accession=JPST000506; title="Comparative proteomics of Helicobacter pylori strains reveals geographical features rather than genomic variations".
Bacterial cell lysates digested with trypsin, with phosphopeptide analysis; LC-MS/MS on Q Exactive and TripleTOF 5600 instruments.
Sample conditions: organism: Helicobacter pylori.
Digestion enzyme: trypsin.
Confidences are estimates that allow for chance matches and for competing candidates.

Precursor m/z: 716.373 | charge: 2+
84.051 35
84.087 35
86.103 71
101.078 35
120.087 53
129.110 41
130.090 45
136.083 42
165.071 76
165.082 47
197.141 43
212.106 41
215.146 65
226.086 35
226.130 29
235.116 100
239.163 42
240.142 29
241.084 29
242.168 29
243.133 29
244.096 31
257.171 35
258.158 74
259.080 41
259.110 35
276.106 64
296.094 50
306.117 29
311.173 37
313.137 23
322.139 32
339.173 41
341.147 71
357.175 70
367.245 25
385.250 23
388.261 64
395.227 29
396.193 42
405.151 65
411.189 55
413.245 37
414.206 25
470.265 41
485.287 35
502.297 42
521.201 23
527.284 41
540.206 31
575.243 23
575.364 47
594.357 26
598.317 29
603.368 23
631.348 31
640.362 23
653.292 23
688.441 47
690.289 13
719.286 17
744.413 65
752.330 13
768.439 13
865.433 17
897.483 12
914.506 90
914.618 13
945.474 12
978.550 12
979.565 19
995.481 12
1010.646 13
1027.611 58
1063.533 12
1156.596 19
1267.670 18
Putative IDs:
#1 M(+15.99)QEIGILENLQK [firm]
PTMs: oxidation on M1; Elemental formula: C61H106N16O21S; Theoretical neutral mass: 1430.7439 Da; Bonds covered: 8 of 11; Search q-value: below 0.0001
Ion assignments: 130.090 is y1-NH3, 212.106 is b2-CH4SO, 259.080 is b2-NH3, 276.106 is b2, 341.147 is b3-CH4SO, 357.175 is int. LEN, 388.261 is y3, 405.151 is b3, 413.245 is int. EIGI, 470.265 is int. ILEN, 485.287 is y4-NH3, 502.297 is y4, 575.243 is b5, 631.348 is y5, 744.413 is y6, 897.483 is y8-NH3, 914.506 is y8, 1027.611 is y9, 1267.670 is b11-H2O